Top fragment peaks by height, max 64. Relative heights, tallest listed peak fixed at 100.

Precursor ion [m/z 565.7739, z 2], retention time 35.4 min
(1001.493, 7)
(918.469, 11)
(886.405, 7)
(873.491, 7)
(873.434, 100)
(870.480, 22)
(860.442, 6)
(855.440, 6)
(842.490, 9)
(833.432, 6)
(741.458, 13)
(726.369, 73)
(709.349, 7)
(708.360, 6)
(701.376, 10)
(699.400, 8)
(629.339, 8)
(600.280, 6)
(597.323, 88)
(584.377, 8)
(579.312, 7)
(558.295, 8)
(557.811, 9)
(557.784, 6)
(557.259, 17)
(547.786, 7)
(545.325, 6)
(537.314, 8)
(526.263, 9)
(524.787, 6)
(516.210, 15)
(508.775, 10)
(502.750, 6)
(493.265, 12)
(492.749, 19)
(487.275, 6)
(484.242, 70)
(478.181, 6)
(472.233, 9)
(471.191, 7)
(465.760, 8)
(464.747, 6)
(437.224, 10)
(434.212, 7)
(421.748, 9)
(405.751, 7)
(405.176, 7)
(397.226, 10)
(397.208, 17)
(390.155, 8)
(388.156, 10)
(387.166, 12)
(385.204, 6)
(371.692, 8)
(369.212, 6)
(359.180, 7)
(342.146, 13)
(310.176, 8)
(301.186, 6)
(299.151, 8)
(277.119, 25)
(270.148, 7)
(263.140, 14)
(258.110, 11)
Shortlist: {"EQFELSSYK": "99%"}
Calculated monoisotopic mass: 1129.5292 Da; Intensity explained: 54%; Cleavages seen: 7 of 8; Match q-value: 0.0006; Protein match: Small ribosomal subunit protein uS10 (rpsJ, A0A076J376); Protein positions: 62-70; Residues the ladder does not order: Y8-K9
Marked peaks: 310.18 [y2]; 397.21 [y3]; 484.24 [y4]; 597.32 [y5]; 726.37 [y6]; 873.43 [y7]; 437.22 [y7^2]; 1001.49 [y8]; 258.11 [b2]; 405.18 [b3]; 579.31 [y5-H2O]; 708.36 [y6-H2O]; 387.17 [b3-H2O]; 516.21 [b4-H2O]; 557.26 [p-NH3^2]; 277.12 [internal-FE]

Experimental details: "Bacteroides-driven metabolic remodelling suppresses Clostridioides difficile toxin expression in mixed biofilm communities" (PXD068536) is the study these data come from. The biological material was derived from Phocaeicola dorei CL02T00C15. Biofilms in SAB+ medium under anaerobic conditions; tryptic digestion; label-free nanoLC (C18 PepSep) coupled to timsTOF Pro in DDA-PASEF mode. The sample: strain: CL02T00C15; medium: SAB+ broth. Enzyme: trypsin. The peptides were measured on timsTOF Pro.